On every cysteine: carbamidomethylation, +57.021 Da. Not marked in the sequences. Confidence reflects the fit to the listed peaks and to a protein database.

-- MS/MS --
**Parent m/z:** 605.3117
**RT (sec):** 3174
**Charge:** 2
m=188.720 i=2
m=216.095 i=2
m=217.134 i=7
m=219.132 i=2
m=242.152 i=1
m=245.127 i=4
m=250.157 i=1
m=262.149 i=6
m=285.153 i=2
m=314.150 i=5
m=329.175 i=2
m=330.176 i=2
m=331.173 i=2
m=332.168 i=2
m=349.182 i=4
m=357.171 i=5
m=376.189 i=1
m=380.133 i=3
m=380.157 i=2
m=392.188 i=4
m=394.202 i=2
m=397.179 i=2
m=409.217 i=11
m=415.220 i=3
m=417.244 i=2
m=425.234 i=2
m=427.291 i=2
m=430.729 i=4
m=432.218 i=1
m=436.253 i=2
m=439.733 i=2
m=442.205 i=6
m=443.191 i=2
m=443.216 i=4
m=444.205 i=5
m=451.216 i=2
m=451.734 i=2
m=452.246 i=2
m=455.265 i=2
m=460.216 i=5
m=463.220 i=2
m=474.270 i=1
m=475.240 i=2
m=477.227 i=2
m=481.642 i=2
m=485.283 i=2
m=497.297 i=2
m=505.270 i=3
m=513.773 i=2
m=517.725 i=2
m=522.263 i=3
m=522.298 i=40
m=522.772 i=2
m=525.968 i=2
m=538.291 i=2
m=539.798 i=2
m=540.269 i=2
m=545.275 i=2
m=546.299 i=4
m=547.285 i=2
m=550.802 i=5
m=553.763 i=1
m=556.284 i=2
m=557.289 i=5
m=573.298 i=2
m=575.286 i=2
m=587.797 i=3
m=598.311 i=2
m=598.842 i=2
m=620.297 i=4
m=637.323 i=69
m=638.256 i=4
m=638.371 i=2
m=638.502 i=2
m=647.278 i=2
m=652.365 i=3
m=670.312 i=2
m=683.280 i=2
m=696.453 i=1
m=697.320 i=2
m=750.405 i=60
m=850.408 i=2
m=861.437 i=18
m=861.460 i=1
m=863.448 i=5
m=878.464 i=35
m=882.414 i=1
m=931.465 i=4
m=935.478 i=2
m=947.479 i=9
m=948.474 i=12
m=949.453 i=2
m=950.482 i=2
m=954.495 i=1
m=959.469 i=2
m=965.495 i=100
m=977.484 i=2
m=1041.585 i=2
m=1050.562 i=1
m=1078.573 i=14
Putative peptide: MLSQLDLFSR [almost certain]
Modified residues: none
Elemental formula: C53H88N14O16S
Calculated mass: 1208.6223 Da
Precursor error: -11.1 ppm
Intensity explained: 76%
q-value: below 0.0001
Fragment annotation: 965.495 y8 | 637.323 y5 | 750.405 y6 | 522.298 y4 | 878.464 y7 | 861.437 y7-17 | 1078.573 y9 | 948.474 b8 | 409.217 y3 | 947.479 y8-18 | 217.134 a2 | 262.149 y2 | 442.205 b4-18 | 444.205 int SQLD | 460.216 b4 | 357.171 int QLD | 314.150 b3-18 | 430.729 y7-18^2 | 245.127 b2 | 392.188 y3-17 | 620.297 y5-17 | 931.465 b8-17 | 505.270 y4-17 | 556.284 b5-17 | 216.095 int SQ | 439.733 y7^2 | 539.798 y9^2 | 573.298 b5 | 443.191 b4-17 | 670.312 b6-18 | 329.175 int LSQ | 332.168 b3

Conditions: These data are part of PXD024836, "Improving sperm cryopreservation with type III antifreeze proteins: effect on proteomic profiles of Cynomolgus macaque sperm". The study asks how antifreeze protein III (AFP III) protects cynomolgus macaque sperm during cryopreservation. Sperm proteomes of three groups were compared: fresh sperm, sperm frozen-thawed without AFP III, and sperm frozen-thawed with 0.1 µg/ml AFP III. Sample details: organism: Macaca fascicularis; material: sperm. The proteins were cleaved with trypsin. Run on timsTOF Pro.